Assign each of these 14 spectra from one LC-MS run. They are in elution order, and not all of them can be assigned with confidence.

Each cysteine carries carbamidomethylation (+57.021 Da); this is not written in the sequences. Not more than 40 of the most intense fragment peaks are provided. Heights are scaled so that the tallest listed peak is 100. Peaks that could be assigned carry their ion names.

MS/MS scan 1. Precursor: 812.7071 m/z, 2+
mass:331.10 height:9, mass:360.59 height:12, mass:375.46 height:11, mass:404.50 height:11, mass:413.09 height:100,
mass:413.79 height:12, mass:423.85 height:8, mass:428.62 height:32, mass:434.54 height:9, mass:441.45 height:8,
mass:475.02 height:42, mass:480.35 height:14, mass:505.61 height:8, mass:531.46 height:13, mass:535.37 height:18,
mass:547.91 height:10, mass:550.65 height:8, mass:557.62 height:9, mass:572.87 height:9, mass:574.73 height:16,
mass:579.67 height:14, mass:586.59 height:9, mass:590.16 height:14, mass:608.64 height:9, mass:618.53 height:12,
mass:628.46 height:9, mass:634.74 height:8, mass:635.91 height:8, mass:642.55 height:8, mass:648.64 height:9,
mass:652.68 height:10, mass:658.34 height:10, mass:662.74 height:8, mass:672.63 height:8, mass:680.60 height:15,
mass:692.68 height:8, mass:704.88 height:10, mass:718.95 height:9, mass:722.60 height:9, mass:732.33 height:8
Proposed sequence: no reliable match
Precursor neutral mass: 1623.400 Da

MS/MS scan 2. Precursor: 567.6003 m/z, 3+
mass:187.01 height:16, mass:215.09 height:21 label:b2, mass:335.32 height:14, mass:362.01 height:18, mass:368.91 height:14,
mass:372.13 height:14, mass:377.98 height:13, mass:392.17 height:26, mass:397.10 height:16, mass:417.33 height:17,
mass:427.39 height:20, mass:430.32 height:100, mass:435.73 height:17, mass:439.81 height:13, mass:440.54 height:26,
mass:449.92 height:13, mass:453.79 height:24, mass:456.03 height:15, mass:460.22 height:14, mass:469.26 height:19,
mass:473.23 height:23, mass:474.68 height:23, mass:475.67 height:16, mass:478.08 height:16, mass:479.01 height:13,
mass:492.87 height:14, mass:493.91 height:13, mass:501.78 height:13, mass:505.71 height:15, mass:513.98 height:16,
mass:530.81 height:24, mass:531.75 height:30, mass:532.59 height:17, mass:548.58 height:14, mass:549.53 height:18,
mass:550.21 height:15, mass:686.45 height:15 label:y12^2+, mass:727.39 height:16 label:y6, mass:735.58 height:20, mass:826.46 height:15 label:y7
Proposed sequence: LTDNNETSVTNHNNK
How sure: 60%
Precursor neutral mass: 1699.779 Da

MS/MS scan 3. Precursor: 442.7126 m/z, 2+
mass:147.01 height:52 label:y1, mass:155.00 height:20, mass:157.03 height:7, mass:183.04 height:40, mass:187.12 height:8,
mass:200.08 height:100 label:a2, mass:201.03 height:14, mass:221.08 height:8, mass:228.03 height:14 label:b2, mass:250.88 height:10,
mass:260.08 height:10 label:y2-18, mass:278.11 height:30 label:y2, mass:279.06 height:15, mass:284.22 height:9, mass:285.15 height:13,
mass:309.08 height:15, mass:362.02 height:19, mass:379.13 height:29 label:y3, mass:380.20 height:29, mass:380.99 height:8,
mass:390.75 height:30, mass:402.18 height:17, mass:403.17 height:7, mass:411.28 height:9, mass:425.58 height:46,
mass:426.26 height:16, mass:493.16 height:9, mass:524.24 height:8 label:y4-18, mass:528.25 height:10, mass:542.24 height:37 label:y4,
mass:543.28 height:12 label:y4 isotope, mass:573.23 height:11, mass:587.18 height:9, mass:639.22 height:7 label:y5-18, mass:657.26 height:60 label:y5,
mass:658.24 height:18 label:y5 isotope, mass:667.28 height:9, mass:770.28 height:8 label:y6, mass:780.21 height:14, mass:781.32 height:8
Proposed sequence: NLDYTMK
How sure: 99%
Molecular formula: C38H61N9O13S | Precursor mass error: -0.3 ppm | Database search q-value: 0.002 | Protein match: UPF0297 protein HMPREF0389_00967 (HMPREF0389_00967, D6GQJ2) | Precursor neutral mass: 883.411 Da

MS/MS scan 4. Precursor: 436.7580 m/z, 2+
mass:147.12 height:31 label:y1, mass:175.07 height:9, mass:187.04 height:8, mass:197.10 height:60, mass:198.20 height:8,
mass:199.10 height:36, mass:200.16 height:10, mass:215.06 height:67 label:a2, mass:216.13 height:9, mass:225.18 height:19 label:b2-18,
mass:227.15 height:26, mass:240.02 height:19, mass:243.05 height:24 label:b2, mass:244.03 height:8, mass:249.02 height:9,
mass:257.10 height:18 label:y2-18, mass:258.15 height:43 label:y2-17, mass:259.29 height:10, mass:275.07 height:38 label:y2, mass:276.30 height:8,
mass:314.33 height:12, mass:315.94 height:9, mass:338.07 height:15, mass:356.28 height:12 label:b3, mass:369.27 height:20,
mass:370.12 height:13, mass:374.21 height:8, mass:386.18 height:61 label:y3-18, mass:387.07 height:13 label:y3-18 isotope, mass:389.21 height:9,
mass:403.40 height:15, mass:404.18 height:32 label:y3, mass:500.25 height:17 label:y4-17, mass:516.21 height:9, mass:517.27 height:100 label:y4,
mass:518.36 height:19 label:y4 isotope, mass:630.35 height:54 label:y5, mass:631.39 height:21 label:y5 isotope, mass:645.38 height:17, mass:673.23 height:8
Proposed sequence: ELLLEQK
How sure: 85%
Molecular formula: C39H69N9O13 | Precursor mass error: -0.0 ppm | Precursor neutral mass: 871.501 Da

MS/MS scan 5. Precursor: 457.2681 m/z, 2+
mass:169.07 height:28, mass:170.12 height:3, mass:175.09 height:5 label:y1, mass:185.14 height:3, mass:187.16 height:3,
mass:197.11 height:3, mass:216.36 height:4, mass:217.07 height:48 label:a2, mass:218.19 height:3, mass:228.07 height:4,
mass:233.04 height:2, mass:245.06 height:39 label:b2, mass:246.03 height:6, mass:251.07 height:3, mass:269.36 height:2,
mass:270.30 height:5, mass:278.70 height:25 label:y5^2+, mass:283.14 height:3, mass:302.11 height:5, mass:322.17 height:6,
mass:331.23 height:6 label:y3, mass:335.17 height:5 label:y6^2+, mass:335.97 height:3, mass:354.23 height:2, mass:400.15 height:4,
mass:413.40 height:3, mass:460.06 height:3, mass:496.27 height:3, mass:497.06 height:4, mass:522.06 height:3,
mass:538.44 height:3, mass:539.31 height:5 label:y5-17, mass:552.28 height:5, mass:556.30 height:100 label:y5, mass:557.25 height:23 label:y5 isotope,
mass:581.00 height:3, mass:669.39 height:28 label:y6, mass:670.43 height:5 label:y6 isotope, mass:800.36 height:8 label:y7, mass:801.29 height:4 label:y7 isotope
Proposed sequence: LMIPQGVR
How sure: 85%
Molecular formula: C40H72N12O10S | Precursor mass error: +0.2 ppm | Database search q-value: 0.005 | Protein match: V-type ATP synthase alpha chain (atpA, D6GT63) | Precursor neutral mass: 912.522 Da

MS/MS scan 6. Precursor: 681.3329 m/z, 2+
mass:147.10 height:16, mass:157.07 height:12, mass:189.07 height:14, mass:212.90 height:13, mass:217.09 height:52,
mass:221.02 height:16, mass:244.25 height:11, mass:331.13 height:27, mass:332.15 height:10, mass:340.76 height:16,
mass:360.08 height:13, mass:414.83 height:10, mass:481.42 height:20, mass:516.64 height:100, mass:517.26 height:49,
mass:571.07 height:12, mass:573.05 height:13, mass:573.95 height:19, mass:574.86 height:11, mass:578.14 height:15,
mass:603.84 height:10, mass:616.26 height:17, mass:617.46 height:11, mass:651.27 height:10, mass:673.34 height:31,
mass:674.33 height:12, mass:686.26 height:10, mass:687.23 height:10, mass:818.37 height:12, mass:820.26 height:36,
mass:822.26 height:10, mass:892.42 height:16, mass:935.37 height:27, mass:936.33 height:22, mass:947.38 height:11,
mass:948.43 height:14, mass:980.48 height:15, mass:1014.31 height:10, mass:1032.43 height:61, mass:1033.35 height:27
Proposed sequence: none found
Precursor neutral mass: 1360.651 Da

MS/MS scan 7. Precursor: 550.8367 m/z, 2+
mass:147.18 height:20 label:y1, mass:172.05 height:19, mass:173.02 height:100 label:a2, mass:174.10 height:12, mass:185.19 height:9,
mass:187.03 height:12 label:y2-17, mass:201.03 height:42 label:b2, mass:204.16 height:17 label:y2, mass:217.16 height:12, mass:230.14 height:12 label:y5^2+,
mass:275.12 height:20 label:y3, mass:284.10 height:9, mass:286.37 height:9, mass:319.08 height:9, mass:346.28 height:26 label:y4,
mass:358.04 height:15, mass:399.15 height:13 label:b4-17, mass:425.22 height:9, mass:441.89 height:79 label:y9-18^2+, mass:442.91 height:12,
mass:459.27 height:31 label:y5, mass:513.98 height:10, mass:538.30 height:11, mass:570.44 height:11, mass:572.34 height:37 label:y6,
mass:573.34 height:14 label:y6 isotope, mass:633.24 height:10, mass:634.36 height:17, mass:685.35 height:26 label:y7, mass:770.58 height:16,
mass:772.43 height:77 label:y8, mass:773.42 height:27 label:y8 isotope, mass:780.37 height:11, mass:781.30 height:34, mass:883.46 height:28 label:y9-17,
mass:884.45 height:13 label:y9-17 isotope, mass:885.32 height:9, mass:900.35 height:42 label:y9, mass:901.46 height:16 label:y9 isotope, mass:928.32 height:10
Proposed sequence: SLQSIILAAGK
How sure: 99%
Molecular formula: C49H89N13O15 | Precursor mass error: -1.1 ppm | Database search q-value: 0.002 | Protein match: Bifunctional protein GlmU (glmU, D6GSL9) | Precursor neutral mass: 1099.659 Da

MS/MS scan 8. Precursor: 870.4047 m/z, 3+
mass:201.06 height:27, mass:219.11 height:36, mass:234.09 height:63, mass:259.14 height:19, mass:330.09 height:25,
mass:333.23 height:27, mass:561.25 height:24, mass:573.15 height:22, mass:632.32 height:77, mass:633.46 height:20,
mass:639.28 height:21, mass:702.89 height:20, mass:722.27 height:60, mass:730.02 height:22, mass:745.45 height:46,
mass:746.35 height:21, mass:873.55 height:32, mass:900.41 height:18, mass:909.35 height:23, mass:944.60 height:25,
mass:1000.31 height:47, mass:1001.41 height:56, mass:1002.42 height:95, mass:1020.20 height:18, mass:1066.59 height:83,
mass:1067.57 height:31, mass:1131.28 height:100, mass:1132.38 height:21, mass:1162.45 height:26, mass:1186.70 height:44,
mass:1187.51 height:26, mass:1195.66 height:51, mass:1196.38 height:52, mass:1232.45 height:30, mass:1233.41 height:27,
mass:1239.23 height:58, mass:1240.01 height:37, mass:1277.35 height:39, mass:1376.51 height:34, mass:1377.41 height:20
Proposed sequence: none found
Precursor neutral mass: 2608.192 Da

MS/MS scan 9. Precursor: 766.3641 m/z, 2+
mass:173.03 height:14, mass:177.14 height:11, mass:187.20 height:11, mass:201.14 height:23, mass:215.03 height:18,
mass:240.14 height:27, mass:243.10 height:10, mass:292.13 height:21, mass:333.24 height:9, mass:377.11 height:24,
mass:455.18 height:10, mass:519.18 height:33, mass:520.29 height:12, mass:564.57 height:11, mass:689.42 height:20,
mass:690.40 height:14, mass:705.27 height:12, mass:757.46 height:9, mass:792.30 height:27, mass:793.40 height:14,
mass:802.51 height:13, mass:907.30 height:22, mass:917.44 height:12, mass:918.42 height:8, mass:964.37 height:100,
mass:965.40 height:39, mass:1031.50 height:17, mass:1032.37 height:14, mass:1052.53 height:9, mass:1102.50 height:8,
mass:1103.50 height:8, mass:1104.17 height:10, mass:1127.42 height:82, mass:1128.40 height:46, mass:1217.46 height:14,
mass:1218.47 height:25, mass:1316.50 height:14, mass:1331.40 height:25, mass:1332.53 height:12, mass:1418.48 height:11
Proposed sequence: unknown
Precursor neutral mass: 1530.714 Da

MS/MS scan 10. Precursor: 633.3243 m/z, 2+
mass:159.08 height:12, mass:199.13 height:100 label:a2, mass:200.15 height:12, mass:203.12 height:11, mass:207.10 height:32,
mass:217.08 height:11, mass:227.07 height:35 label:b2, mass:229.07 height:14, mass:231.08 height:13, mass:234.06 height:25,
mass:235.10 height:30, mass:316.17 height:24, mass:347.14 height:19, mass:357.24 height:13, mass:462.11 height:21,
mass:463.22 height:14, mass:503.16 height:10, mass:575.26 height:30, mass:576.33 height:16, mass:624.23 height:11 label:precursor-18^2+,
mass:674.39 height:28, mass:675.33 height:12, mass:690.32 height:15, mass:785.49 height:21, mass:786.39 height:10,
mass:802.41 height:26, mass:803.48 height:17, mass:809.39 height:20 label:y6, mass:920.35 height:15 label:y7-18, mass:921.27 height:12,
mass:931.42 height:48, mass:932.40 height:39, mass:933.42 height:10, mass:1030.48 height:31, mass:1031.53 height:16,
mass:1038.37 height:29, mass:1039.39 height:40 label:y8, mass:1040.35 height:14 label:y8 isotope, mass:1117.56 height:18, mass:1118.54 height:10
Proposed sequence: LLTEYFEHLT
How sure: 45%
Precursor neutral mass: 1264.634 Da

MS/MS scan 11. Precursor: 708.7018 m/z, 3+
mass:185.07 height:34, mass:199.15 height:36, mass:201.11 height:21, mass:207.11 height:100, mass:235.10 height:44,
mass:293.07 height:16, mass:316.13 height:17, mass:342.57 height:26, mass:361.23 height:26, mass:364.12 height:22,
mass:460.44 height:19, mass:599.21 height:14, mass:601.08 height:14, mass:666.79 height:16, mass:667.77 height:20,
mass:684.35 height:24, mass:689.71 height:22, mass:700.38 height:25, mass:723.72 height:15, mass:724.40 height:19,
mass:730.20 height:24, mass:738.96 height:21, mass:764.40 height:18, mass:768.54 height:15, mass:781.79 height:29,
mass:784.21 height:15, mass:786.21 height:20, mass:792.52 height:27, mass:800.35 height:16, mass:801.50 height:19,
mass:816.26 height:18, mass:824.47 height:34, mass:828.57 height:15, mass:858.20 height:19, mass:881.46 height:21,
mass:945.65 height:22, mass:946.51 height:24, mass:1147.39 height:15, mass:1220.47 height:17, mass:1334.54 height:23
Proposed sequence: not identified
Precursor neutral mass: 2123.084 Da

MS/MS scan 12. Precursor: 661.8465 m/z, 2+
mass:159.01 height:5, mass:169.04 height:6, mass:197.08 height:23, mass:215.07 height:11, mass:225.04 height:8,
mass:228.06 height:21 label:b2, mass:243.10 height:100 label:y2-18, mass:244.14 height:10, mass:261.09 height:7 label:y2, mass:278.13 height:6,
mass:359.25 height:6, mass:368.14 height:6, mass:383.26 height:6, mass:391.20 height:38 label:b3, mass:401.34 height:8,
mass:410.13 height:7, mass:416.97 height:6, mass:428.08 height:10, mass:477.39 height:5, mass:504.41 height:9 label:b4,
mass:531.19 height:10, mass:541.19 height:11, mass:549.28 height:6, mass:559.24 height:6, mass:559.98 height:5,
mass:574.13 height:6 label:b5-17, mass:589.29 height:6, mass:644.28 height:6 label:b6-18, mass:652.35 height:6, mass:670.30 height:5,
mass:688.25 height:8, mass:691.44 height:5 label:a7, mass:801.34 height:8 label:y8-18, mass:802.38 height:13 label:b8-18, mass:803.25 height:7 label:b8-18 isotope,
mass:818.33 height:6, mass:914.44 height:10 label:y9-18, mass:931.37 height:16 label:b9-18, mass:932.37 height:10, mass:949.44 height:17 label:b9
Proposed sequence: INYLSAGTEIEL
How sure: 90%
Molecular formula: C59H95N13O21 | Precursor mass error: +1.4 ppm | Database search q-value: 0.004 | Protein match: Metallo-beta-lactamase domain protein (HMPREF0389_00954, D6GQH9) | Precursor neutral mass: 1321.678 Da

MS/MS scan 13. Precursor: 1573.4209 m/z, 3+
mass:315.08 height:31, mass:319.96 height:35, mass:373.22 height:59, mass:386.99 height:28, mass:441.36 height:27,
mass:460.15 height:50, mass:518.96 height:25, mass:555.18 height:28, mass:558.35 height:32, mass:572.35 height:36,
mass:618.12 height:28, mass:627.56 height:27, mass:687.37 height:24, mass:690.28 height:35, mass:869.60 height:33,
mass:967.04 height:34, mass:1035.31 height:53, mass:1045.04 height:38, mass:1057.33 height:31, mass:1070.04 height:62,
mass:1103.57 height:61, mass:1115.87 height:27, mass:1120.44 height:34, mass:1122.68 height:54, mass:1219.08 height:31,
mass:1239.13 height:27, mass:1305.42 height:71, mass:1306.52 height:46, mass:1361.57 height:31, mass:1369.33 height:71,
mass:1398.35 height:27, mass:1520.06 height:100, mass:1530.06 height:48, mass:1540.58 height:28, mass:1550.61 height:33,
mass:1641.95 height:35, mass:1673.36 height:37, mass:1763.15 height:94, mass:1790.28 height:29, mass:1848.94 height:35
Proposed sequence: unidentified
Precursor neutral mass: 4717.241 Da

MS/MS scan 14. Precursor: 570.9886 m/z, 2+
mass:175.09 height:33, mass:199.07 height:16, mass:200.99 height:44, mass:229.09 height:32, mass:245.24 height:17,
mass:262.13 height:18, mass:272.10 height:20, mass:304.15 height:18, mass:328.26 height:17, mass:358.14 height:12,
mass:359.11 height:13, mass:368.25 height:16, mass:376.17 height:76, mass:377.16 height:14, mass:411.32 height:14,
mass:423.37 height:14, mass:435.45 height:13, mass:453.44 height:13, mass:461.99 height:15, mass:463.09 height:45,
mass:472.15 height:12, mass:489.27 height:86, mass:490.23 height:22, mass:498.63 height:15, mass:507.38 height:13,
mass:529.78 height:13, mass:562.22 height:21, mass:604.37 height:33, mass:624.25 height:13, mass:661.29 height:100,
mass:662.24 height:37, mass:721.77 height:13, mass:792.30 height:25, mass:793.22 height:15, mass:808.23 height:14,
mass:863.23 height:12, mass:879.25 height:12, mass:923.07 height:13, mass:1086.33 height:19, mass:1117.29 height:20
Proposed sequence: no confident match
Precursor neutral mass: 1139.963 Da

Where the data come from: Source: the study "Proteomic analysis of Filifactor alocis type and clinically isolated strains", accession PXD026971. Sample organism: Filifactor alocis. Sample details: material: cells; medium: fastidious anaerobe agar; time: 3 days; extract: tryptic digest (PreOmics iST). The digest was prepared with trypsin. These are HCD spectra acquired on Orbitrap Fusion. Fragments were measured at unit resolution, so match them within 0.5 m/z.